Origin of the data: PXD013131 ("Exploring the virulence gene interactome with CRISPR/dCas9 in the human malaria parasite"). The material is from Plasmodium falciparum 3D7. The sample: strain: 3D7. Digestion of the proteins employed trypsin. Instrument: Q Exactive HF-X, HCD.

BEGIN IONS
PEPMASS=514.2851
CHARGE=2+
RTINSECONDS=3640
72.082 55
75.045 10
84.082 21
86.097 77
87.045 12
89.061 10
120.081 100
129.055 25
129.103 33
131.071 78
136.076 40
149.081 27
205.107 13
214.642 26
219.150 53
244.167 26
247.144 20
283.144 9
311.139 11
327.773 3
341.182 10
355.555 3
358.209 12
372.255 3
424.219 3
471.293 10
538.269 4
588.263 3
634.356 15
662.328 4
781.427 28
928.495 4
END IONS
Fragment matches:
244.17: y2 +PK
358.21: y3 +N
471.29: y4 +I
634.36: y5 +Y
781.43: y6 +F
928.50: y7 +F
247.14: b2 +VF
129.10: y1-H2O
341.18: y3-NH3
219.15: a2
283.14: FY-CO internal
311.14: FY internal
538.27: FYIN internal
72.08: imm(V)
84.08: imm(K-NH3)
86.10: imm(L/I)
120.08: imm(F)
136.08: imm(Y)
ID: VFFYINPK (confidence 0.99)
Mods: none | Share of listed intensity explained: 71% | Bonds covered: 6 of 7 | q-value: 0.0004 | Precursor neutral mass: 1026.556 Da